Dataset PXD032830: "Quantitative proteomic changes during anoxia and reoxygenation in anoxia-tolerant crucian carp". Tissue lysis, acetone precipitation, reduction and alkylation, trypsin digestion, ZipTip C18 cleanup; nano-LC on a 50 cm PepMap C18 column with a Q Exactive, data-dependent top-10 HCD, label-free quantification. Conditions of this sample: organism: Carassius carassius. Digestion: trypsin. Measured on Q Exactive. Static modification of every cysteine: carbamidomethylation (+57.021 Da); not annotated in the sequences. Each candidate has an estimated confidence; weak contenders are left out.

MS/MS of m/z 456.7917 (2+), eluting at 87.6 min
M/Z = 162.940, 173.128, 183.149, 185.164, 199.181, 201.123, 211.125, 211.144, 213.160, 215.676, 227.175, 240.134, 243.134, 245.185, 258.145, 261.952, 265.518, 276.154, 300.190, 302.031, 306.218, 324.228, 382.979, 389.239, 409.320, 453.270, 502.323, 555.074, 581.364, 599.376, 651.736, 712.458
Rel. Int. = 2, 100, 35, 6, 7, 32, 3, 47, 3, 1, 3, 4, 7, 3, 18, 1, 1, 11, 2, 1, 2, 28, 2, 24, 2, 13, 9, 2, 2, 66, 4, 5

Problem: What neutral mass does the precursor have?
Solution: First m/z − 1.00728, then × 2: 911.569 Da.

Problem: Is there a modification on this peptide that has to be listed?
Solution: Modifications to report: none.

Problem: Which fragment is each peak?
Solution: 173.128: a2; 183.149: internal-IP-CO; 199.181: internal-LI-CO; 201.123: b2; 211.144: internal-IP; 227.175: internal-LI; 243.134: internal-LE; 258.145: y2-H2O; 276.154: y2; 300.190: y5 2+; 324.228: internal-LIP; 389.239: y3; 453.270: internal-PLLE; 502.323: y4; 581.364: y5-H2O; 599.376: y5; 712.458: y6

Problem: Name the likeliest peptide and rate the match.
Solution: SLIPLLEK [high]

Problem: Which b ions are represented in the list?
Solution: b2.

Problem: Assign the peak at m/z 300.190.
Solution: m/z 300.190 = y5 2+; the last 5 residues (PLLEK), charge 2+.

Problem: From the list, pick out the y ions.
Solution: y2, y3, y4, y5 and y6.

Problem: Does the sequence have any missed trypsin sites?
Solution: No.